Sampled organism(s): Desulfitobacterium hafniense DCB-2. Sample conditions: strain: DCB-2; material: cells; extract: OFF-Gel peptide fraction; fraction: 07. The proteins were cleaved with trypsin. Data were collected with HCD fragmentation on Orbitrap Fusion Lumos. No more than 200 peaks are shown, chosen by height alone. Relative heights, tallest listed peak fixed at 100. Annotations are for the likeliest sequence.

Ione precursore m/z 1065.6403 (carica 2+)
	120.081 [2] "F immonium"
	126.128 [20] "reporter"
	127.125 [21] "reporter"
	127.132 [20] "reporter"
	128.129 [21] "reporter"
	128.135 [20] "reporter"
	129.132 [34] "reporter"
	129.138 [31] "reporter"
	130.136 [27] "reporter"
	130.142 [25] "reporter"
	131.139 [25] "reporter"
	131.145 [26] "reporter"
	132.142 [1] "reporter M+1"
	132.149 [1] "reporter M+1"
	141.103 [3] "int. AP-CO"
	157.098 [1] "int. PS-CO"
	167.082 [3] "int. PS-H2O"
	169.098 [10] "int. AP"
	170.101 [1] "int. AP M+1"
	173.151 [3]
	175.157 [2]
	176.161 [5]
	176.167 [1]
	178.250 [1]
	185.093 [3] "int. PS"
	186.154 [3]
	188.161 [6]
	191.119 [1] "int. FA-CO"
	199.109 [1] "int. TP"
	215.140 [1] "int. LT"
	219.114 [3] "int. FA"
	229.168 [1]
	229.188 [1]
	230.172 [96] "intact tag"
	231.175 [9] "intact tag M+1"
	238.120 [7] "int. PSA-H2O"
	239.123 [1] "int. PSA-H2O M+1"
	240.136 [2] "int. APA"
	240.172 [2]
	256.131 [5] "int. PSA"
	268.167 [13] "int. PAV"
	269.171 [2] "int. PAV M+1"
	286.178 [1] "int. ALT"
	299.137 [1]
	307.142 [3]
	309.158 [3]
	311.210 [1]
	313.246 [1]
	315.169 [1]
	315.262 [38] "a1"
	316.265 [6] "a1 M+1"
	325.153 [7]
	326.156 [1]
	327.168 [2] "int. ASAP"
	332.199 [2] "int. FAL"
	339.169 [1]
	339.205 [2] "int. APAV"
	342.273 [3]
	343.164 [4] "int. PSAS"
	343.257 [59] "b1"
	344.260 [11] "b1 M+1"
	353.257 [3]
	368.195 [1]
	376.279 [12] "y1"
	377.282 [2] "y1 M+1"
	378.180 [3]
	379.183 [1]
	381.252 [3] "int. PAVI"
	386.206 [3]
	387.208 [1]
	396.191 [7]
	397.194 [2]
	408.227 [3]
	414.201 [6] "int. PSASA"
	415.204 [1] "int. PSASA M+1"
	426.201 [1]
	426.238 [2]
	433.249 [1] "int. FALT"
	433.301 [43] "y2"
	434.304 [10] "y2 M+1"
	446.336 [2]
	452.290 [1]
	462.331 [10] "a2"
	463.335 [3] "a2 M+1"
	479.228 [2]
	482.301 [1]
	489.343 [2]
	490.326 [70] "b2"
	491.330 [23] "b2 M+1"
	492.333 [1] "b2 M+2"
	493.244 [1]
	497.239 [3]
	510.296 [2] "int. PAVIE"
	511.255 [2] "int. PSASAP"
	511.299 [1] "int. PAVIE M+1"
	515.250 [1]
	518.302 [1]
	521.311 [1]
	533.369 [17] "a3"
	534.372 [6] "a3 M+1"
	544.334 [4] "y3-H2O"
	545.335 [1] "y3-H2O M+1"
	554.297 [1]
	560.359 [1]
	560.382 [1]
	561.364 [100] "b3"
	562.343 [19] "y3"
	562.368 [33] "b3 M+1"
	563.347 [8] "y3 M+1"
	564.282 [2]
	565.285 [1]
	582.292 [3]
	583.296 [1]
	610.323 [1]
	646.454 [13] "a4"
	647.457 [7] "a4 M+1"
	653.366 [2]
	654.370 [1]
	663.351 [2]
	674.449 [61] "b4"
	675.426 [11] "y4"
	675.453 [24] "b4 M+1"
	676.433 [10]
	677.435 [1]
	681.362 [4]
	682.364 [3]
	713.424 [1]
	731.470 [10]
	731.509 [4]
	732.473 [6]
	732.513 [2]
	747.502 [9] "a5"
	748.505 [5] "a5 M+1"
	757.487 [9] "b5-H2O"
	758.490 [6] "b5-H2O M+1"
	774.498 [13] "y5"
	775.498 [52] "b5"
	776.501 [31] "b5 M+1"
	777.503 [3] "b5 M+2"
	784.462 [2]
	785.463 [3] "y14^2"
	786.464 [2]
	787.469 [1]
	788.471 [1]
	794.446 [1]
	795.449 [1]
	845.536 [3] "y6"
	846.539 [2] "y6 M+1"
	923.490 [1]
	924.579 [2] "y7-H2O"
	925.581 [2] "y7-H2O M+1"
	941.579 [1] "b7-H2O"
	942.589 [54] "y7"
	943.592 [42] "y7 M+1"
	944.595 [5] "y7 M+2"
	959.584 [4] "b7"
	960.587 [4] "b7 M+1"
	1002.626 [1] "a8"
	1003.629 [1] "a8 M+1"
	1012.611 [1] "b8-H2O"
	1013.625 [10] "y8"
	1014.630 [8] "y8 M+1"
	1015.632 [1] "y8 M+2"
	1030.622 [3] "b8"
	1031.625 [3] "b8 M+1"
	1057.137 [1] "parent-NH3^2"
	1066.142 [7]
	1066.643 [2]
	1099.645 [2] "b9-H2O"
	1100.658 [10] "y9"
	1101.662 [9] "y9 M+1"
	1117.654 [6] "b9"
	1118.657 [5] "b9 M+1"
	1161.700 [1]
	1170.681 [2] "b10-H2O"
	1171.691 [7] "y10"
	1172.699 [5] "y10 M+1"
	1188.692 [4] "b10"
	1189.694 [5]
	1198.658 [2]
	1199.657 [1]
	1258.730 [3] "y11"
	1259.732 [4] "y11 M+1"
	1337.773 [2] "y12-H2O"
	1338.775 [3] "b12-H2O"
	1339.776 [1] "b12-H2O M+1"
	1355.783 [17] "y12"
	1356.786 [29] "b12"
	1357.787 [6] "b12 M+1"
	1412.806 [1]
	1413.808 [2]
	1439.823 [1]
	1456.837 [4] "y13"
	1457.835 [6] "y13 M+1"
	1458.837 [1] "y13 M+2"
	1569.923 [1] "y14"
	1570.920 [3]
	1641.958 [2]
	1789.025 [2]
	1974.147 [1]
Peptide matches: {"[TMT6plex]-IFALTPSASAPAVIEGK[TMT6plex]": "confident"}
Mods: a TMT 6/10/11-plex tag on the N-terminus and a TMT 6/10/11-plex tag on K17; Monoisotopic mass: 2129.2502 Da; Intensity explained: 88%; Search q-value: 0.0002; From protein: Extracellular ligand-binding receptor (Dhaf_4926, B8G0I4); Protein positions: 135-151; Measured neutral mass: 2129.266 Da; Order taken from the database: none